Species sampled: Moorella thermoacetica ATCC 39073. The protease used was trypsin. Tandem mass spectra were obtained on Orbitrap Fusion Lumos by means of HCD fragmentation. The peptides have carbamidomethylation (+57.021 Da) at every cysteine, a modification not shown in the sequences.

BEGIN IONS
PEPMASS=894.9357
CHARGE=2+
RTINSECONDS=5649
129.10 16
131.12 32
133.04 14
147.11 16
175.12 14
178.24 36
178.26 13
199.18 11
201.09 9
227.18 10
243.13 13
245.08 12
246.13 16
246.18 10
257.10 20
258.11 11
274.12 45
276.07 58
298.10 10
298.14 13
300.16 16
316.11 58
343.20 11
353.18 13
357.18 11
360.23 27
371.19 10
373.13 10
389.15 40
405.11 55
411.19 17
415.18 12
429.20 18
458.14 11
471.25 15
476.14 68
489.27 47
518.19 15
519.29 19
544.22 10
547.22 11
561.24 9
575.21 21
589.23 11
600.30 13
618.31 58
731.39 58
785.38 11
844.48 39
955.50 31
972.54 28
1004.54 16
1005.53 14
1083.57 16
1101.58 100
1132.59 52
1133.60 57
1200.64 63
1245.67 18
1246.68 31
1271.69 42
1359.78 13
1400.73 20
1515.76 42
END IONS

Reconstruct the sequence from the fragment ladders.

The precursor has m/z 894.9357 and charge 2+, which gives a neutral mass of 1787.857 Da.

We read the y series from the C-terminus, starting from water plus a proton (19.018):
y1 147.11: +128.09 = K
y2 246.18: +99.07 = V
y3 360.23: +114.05 = N
y4 489.27: +129.04 = E
y5 618.31: +129.04 = E
y6 731.39: +113.08 = L/I
y7 844.48: +113.09 = L/I
y8 972.54: +128.06 = Q
y9 1101.58: +129.04 = E
y10 1200.64: +99.06 = V
y11 1271.69: +71.05 = A
y12 1400.73: +129.04 = E
y13 1515.76: +115.03 = D
End of the y ladder to MH+: 273.10 = a gap (could be C(+57.02) + L/I, or S + W, in either order)

b fragments, read from the N-terminus, starting with one proton (1.007):
b2 274.12: +273.11 = a gap (could be C(+57.02) + L/I, or S + W, in either order)
b3 389.15: +115.03 = D
b4 518.19: +129.04 = E
b5 589.23: +71.04 = A

That gives <gap 273.11>DEAVEQLLEENVK; these steps do not settle the rest. L = Leu or Ile.

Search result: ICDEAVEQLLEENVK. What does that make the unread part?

IC(+57.02) weighs 273.115, for the gap of 273.11.
The whole peptide comes to 1787.861 Da, against 1787.857 measured.

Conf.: 99%
What each peak is: 129.10 (y1-H2O), 133.04 (C(cam) immonium), 147.11 (y1), 199.18 (int. LL-CO), 201.09 (int. EA), 227.18 (int. LL), 243.13 (int. LE), 245.08 (int. DE), 246.13 (a2), 246.18 (y2), 258.11 (int. EQ), 274.12 (b2), 276.07 (int. CD), 298.10 (int. DEA-H2O), 300.16 (int. EAV), 316.11 (int. DEA), 343.20 (y3-NH3), 353.18 (int. EQL-H2O), 357.18 (int. VEQ), 360.23 (y3), 371.19 (int. EQL), 373.13 (int. EEN), 389.15 (b3), 405.11 (int. CDE), 415.18 (int. DEAV), 429.20 (int. EAVE), 471.25 (y4-H2O), 476.14 (int. CDEA), 489.27 (y4), 518.19 (b4), 589.23 (b5), 600.30 (y5-H2O), 618.31 (y5), 731.39 (y6), 844.48 (y7), 955.50 (y8-NH3), 972.54 (y8), 1083.57 (y9-H2O), 1101.58 (y9), 1200.64 (y10), 1271.69 (y11), 1400.73 (y12), 1515.76 (y13)